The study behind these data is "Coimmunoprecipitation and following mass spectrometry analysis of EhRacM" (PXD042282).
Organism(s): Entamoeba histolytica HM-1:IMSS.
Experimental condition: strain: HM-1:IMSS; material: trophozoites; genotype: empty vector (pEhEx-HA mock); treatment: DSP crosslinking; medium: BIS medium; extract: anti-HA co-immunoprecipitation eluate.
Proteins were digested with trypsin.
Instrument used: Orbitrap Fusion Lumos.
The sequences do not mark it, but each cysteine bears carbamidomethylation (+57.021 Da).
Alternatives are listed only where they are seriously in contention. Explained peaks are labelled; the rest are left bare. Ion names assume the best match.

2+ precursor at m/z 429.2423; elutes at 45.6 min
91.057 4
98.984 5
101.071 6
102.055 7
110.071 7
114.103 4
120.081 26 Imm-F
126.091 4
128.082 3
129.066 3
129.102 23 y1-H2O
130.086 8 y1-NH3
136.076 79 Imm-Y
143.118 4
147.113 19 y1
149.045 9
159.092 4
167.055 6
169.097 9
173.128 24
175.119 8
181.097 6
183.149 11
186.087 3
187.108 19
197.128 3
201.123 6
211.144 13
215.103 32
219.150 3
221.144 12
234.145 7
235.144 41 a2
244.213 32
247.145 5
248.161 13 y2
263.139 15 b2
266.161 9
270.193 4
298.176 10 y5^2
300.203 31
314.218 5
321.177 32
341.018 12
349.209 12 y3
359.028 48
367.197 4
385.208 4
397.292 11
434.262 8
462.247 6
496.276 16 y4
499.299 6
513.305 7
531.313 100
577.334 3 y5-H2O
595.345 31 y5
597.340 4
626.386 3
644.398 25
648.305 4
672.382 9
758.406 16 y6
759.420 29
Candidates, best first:
1. VYVFTTK, probability 99%
Precursor error: +0.7 ppm
Matched intensity: 34%
Protein match: Gelsolin repeat protein, putative (EHI_009570, C4LZ32)
Position in protein: 349-355